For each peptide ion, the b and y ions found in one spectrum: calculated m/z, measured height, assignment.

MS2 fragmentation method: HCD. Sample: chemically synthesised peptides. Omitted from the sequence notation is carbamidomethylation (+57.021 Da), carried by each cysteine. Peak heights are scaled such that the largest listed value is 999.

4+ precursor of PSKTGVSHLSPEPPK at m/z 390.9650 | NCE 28
(147.113, 430) = y1
(157.097, 68) = b3^2
(171.113, 138) = y3^2
(185.092, 91) = b2
(244.166, 247) = y2
(265.477, 93) = b8^3
(284.160, 304) = y5^2
(303.171, 55) = b9^3
(327.676, 65) = y6^2
(332.182, 469) = b10^3
(341.218, 999) = y3
(364.533, 165) = b11^3
(384.219, 111) = y7^2
(397.711, 563) = b8^2
(407.547, 116) = b12^3
(454.253, 198) = b9^2
(472.249, 468) = b14^3
(497.769, 463) = b10^2
(567.314, 235) = y5
(610.817, 81) = b12^2
(654.346, 147) = y6

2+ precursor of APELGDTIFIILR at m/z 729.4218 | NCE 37
(169.097, 494) = b2
(175.119, 237) = y1
(288.203, 86) = y2
(298.140, 547) = b3
(401.287, 136) = y3
(411.224, 54) = b4
(468.245, 10) = b5
(514.371, 100) = y4
(583.272, 17) = b6
(661.440, 292) = y5
(684.320, 8) = b7
(693.903, 34) = y12^2
(774.524, 166) = y6
(797.404, 7) = b8
(875.571, 497) = y7
(990.598, 233) = y8
(1047.620, 999) = y9
(1160.704, 615) = y10
(1170.641, 5) = b11
(1289.746, 380) = y11
(1386.799, 21) = y12

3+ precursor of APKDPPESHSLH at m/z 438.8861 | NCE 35
(156.077, 999) = y1
(169.097, 106) = b2
(206.613, 13) = b4^2
(247.130, 136) = y4^2
(255.140, 15) = b5^2
(269.161, 131) = y2
(290.646, 125) = y5^2
(297.192, 45) = b3
(303.666, 17) = b6^2
(355.167, 6) = y6^2
(356.193, 232) = y3
(403.693, 328) = y7^2
(412.219, 245) = b4
(452.220, 677) = y8^2
(480.233, 14) = b9^2
(493.252, 129) = y4
(509.272, 116) = b5
(509.733, 24) = y9^2
(573.781, 28) = y10^2
(580.284, 216) = y5
(580.291, 216) = b11^2
(622.307, 6) = y11^2
(709.326, 99) = y6
(735.367, 16) = b7
(806.379, 364) = y7
(822.399, 14) = b8
(903.432, 238) = y8
(1018.459, 16) = y9

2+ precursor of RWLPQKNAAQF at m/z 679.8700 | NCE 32
(166.086, 50) = y1
(294.145, 133) = y2
(343.188, 94) = b2
(365.182, 33) = y3
(436.219, 13) = y4
(456.272, 999) = b3
(462.264, 94) = b7^2
(497.783, 126) = b8^2
(533.301, 98) = b9^2
(597.331, 130) = b10^2
(678.357, 64) = y6
(681.383, 398) = b5
(809.478, 226) = b6
(903.468, 124) = y8
(923.521, 114) = b7
(994.558, 157) = b8
(1065.595, 352) = b9
(1193.654, 18) = b10

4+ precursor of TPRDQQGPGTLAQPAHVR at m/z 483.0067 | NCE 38
(175.119, 258) = y1
(199.108, 21) = b2
(206.127, 18) = y3^2
(235.622, 9) = b4^2
(274.187, 72) = y2
(290.172, 92) = y5^2
(299.651, 71) = b5^2
(355.209, 13) = b3
(363.680, 17) = b6^2
(392.191, 19) = b7^2
(411.246, 152) = y3
(470.236, 109) = b4
(487.264, 14) = y14^3
(519.752, 15) = b10^2
(579.336, 999) = y5
(598.294, 130) = b5
(707.395, 145) = y6
(726.353, 69) = b6
(778.432, 268) = y7
(783.374, 135) = b7
(891.516, 69) = y8
(992.564, 19) = y9
(1049.585, 56) = y10

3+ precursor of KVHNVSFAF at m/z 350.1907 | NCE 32
(166.086, 999) = y1
(237.123, 233) = y2
(289.674, 61) = b5^2
(333.190, 146) = b6^2
(365.230, 57) = b3
(479.272, 117) = b4
(578.341, 53) = b5
(665.373, 89) = b6

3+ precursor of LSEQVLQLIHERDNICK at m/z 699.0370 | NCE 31
(147.113, 87) = y1
(201.123, 999) = b2
(307.143, 137) = y2
(458.225, 51) = b4
(534.270, 43) = y4
(536.254, 109) = y8^2
(592.796, 50) = y9^2
(649.338, 49) = y10^2
(769.909, 452) = y12^2
(819.443, 311) = y13^2
(883.473, 252) = y14^2
(934.441, 175) = y7
(947.994, 164) = y15^2
(991.510, 323) = y16^2
(1071.500, 98) = y8
(1184.584, 30) = y9

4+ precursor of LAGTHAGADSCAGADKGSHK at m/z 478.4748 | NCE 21
(147.113, 16) = y1
(185.128, 157) = b2
(240.632, 12) = b5^2
(276.150, 14) = b6^2
(278.664, 11) = y5^2
(284.172, 4) = y2
(340.180, 6) = b8^2
(397.693, 6) = b9^2
(400.206, 14) = y8^2
(435.725, 10) = y9^2
(477.881, 13) = y15^3
(480.257, 10) = b5
(515.740, 13) = y10^2
(523.567, 34) = y16^3
(557.250, 15) = y17^3
(559.256, 18) = y11^2
(576.257, 999) = y18^3
(585.254, 8) = b13^2
(588.929, 14) = b19^3
(599.936, 999) = y19^3
(616.770, 16) = y12^2
(652.288, 9) = y13^2
(671.347, 7) = y6
(680.799, 56) = y14^2
(716.318, 40) = y15^2
(799.406, 10) = y8

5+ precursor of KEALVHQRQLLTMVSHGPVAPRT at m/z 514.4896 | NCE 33
(120.066, 999) = y1
(258.145, 103) = b2
(272.166, 108) = y5^2
(320.692, 334) = y6^2
(364.209, 152) = b9^3
(373.219, 281) = y3
(401.903, 151) = b10^3
(417.733, 366) = y8^2
(444.257, 494) = y4
(461.249, 168) = y9^2
(473.281, 181) = b12^3
(510.783, 170) = y10^2
(541.334, 151) = b5
(543.325, 346) = y5
(545.809, 167) = b9^2
(576.303, 297) = y11^2
(602.352, 319) = b10^2
(626.827, 551) = y12^2
(631.016, 244) = y17^3
(640.378, 629) = y6
(643.688, 97) = b17^3
(676.702, 210) = y18^3
(683.369, 170) = y13^2
(697.399, 898) = y7
(709.417, 272) = b12^2
(774.938, 139) = b13^2
(834.458, 108) = y8
(921.490, 141) = y9

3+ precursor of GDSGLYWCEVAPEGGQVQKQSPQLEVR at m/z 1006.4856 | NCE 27
(175.119, 70) = y1
(274.187, 49) = y2
(317.109, 48) = b4
(430.193, 233) = b5
(593.257, 172) = b6
(741.425, 92) = y6
(777.423, 72) = y14^2
(779.336, 104) = b7
(828.457, 89) = y7
(890.471, 999) = y16^2
(925.990, 898) = y17^2
(956.516, 82) = y8
(975.524, 337) = y18^2
(1040.045, 255) = y19^2
(1120.060, 822) = y20^2
(1212.670, 99) = y10
(1213.100, 840) = y21^2
(1238.515, 88) = b11
(1294.632, 334) = y22^2
(1779.935, 42) = y16